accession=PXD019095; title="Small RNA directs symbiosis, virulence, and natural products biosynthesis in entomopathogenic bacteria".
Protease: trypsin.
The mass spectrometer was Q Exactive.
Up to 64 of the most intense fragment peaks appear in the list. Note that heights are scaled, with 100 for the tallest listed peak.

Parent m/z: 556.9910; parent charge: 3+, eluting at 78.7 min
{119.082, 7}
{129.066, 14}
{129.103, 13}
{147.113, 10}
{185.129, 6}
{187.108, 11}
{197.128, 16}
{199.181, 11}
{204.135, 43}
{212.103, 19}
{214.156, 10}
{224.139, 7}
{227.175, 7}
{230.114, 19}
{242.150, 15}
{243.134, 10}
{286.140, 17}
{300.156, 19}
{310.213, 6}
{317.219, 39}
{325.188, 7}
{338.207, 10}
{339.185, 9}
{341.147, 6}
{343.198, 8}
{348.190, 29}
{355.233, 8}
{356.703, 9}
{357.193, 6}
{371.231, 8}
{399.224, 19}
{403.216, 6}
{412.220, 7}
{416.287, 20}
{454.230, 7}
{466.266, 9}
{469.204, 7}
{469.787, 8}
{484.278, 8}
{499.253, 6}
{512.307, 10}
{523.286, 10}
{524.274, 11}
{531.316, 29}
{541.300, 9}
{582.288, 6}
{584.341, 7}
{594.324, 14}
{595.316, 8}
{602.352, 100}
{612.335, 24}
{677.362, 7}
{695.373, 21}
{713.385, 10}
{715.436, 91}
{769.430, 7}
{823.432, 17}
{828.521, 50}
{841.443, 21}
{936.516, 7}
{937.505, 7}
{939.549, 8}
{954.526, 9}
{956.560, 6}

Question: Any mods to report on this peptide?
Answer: No, none to report.

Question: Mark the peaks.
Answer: y1 +K at 147.113, y2 +G at 204.135, y3 +L at 317.219, y4 +V at 416.287, y5 +D at 531.316, y6 +A at 602.352, y7 +L at 715.436, y8 +L at 828.521, b2 +QL at 242.150, b3 +I at 355.233, b4 +E at 484.278, b5 +G at 541.300, b6 +A at 612.335, b7 +T at 713.385, b8 +Q at 841.443, b9 +L at 954.526, y1-H2O at 129.103, y2-NH3 at 187.108, y6-H2O at 584.341, y9-NH3 at 939.549, y9-H2O^2 at 469.787, b2-H2O at 224.139, b3-NH3 at 338.207, b4-H2O at 466.266, b5-H2O at 523.286, b5-NH3 at 524.274, b6-H2O at 594.324, b7-H2O at 695.373, b8-H2O at 823.432, b9-H2O at 936.516, b9-NH3 at 937.505, a2 at 214.156, int(GA) at 129.066, int(LA) at 185.129, int(LI-CO) at 199.181, int(TQ-H2O) at 212.103, int(LI) at 227.175, int(TQ) at 230.114, int(IE) at 243.134, int(ADV) at 286.140, int(IEG) at 300.156, int(TQL-H2O) at 325.188, int(TQL) at 343.198, int(LADV) at 399.224

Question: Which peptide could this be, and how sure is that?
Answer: QLIEGATQLLADVLGK (99%)

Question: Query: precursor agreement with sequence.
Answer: m/z (calc) = 556.9892; error = +3.2 ppm.

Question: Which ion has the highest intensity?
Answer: Ion: y6. m/z: 602.352. Corresponds to the last 6 residues (ADVLGK), charge 1+.

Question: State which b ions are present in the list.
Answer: b2, b3, b4, b5, b6, b7, b8 and b9.

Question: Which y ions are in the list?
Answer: y1, y2, y3, y4, y5, y6, y7 and y8.